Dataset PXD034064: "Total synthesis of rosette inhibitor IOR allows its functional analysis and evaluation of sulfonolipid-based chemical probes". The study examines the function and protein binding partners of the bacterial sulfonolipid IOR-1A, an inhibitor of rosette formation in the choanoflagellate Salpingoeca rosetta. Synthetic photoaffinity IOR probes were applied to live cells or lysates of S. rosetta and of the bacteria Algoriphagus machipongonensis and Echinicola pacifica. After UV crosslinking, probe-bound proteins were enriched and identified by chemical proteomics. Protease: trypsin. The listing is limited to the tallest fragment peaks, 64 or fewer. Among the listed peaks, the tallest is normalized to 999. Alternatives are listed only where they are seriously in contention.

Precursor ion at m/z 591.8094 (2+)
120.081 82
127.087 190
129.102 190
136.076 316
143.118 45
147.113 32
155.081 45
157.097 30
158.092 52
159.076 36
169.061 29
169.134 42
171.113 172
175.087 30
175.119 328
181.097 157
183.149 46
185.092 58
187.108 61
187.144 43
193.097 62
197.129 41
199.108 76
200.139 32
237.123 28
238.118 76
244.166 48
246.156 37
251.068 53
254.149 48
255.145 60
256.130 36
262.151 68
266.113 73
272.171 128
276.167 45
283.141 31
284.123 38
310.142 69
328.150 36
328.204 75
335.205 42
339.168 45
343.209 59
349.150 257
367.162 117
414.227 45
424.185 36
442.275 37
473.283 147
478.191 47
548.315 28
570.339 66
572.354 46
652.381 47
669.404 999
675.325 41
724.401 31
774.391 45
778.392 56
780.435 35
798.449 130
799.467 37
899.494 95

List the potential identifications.
EGPTEPVGGIAR
Estimated confidence: 99%
Lower-ranked matches: none in contention

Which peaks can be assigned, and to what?
| m/z | ion |
|---|---|
| 669.404 | y7 |
| 175.119 | y1 |
| 127.087 | internal-GP-CO |
| 129.102 | internal-VG-CO |
| 171.113 | internal-GI |
| 181.097 | internal-PT-H2O |
| 473.283 | y5 |
| 798.449 | y8 |
| 367.162 | b4-H2O |
| 899.494 | y9 |
| 199.108 | internal-PT |
| 266.113 | b3-H2O |
| 310.142 | internal-PTE-H2O |
| 158.092 | y1-NH3 |
| 254.149 | internal-PVG |
| 652.381 | y7-NH3 |
| 572.354 | y6 |
| 155.081 | internal-GP |
| 143.118 | internal-GI-CO |
| 169.134 | internal-PV-CO |
| 335.205 | y7 2+ |
| 197.129 | internal-PV |
| 284.123 | b3 |
| 246.156 | y2 |
| 256.130 | a3 |
| 159.076 | a2 |
| 328.150 | internal-PTE |
| 780.435 | y8-H2O |
| 157.097 | internal-VG |
| 169.061 | b2-H2O |

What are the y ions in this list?
y1, y2, y5, y6, y7, y8 and y9.

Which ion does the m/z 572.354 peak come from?
The peak at m/z 572.354 is assigned to y6, which represents the last 6 residues (VGGIAR), charge 1+.